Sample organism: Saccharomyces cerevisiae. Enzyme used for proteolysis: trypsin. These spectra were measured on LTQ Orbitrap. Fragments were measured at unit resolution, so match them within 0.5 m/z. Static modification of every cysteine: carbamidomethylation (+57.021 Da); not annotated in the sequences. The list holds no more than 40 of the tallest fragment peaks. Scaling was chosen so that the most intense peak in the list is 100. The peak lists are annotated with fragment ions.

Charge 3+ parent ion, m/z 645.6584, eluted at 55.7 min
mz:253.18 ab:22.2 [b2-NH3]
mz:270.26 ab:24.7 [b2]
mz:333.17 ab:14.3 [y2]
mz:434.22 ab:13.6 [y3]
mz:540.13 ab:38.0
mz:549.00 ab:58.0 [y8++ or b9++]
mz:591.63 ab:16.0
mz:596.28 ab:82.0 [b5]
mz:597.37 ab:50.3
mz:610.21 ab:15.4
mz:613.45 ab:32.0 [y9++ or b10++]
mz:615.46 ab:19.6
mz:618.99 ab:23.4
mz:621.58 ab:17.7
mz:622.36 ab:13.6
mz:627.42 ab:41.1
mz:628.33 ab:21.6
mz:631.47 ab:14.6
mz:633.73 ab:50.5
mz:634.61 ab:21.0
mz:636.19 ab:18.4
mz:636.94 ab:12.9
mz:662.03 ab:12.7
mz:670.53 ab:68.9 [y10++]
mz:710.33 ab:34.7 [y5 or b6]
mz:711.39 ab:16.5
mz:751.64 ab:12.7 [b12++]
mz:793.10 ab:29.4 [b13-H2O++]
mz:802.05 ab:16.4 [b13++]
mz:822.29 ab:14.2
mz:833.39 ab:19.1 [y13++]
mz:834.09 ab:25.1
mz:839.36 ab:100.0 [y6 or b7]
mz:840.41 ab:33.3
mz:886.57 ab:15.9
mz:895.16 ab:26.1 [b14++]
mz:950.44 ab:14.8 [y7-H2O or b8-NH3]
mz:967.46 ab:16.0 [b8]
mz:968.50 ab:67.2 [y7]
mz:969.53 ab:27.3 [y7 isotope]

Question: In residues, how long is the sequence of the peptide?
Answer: Residues: 15.

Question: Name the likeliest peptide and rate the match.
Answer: LRPNDNEKEELYTWK
P(correct): 0.99
Other contenders: none in contention